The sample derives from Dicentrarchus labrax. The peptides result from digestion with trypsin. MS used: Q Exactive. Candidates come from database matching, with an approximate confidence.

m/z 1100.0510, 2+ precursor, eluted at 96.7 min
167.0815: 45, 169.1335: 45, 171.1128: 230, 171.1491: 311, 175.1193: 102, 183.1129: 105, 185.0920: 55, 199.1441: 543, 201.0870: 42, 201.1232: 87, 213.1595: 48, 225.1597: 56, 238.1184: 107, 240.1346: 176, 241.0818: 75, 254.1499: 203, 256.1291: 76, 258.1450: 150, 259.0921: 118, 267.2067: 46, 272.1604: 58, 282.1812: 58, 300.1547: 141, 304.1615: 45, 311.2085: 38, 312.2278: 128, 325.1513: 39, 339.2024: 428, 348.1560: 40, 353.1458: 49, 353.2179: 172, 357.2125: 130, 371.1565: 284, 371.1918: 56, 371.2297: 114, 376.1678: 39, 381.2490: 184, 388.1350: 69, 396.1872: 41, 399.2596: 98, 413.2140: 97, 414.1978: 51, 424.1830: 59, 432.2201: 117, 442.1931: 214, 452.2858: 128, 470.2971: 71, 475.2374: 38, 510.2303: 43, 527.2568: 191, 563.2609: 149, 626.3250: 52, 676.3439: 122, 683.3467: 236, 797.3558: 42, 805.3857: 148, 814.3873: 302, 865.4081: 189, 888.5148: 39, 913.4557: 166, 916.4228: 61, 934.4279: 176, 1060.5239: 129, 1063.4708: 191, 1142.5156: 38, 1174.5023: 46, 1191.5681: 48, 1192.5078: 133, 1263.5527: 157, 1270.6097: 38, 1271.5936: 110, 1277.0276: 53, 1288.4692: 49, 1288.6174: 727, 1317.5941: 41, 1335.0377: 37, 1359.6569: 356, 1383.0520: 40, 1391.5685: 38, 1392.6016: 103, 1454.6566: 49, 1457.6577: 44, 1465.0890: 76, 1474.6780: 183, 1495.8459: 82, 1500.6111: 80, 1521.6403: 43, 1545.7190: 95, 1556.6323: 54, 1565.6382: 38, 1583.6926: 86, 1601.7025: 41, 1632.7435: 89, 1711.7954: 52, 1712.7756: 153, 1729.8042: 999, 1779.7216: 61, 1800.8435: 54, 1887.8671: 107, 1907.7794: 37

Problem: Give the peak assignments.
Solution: y3 +HEK at 413.2140, y4 +N at 527.2568, y5 +V at 626.3250, y6 +G at 683.3467, y7 +M at 814.3873, y8 +V at 913.4557, y9 +F at 1060.5239, y10 +M at 1191.5681, y11 +P at 1288.6174, y12 +A at 1359.6569, y13 +D at 1474.6780, y14 +A at 1545.7190, y15 +S at 1632.7435, y16 +P at 1729.8042, y16^2 at 865.4081, y17 +A at 1800.8435, y18 +S at 1887.8671, b2 +VV at 199.1441, b3 +I at 312.2278, b4 +S at 399.2596, b5 +A at 470.2971, y2-H2O at 258.1450, y3-NH3 at 396.1872, y4-NH3 at 510.2303, y7-NH3 at 797.3558, y11-H2O at 1270.6097, y11-NH3 at 1271.5936, y13-NH3 at 1457.6577, y16-H2O at 1711.7954, y16-NH3 at 1712.7756, b4-H2O at 381.2490, b5-H2O at 452.2858, a2 at 171.1491, PS-H2O internal at 167.0815, IS-H2O internal at 183.1129, PS internal at 185.0920, IS internal at 201.1232, VI internal at 213.1595, SAP-H2O internal at 238.1184, ISA-H2O internal at 254.1499, SAP internal at 256.1291, ISA internal at 272.1604, PSAD internal at 371.1565, VISA internal at 371.2297, PMF internal at 376.1678, PSADA internal at 442.1931, PMFV internal at 475.2374

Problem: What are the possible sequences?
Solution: VVISAPSADAPMFVMGVNHEK, probability 99%

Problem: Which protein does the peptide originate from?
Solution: Glyceraldehyde-3-phosphate dehydrogenase (A0A8C4DCF7), residues 148 to 168 (not unique: other genes encoding it, 10).

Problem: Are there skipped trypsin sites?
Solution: None present.

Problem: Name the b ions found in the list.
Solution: b2, b3, b4 and b5.

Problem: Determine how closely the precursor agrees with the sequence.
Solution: Theory gives m/z 1100.0505; the error is then +0.5 ppm.